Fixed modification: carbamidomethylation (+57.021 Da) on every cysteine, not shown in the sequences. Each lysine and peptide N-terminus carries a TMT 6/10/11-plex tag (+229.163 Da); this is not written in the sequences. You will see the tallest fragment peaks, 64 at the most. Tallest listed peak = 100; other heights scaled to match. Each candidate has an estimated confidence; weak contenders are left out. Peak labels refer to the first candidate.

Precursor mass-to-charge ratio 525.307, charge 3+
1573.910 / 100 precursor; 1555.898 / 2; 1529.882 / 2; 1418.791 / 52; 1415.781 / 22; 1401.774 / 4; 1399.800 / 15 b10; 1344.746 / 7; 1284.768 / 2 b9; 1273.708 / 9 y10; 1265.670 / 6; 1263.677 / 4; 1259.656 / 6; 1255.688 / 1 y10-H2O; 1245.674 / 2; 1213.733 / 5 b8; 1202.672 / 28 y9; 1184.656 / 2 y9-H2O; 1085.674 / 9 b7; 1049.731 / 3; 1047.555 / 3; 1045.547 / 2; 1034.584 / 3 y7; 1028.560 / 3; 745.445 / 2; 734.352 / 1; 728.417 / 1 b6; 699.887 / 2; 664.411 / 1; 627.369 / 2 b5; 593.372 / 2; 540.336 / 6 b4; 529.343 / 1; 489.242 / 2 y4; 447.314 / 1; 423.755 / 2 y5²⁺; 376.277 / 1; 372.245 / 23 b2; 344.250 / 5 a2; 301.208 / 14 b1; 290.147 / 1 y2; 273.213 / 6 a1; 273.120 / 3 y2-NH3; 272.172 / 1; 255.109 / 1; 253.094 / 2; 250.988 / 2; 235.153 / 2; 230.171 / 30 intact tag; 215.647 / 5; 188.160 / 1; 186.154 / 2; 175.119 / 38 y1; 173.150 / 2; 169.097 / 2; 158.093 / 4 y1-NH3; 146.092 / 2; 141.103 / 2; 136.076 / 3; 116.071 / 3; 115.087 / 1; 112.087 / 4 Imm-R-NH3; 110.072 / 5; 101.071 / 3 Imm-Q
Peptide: AAPASTKQADR
Estimated confidence: high, 99%
PTMs: only the fixed ones | Molecular formula: C61[13C]8H118N18[15N]2O21 | Theoretical neutral mass: 1572.8989 Da | Bond coverage: 9 of 10 | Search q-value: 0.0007 | Source protein: Nuclear mitotic apparatus protein 1 (NUMA1, Q14980) | Protein's organism: Homo sapiens | Precursor neutral mass: 1572.899 Da

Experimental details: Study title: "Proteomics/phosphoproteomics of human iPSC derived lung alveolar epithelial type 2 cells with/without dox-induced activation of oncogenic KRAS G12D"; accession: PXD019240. Sampled organism(s): Homo sapiens. Sample details: strain: iPSC line with NKX2-1 GFP and SFTPC tdTomato reporters; material: iPSC-derived alveolar epithelial type 2 cells; genotype: doxycycline-inducible KRAS G12D in AAVS1; extract: whole proteome; tmt mix: doxycycline vs vehicle. Protein digestion was performed with trypsin. Measured on Q Exactive HF-X. Note that fragments of known charge are reported as if singly charged.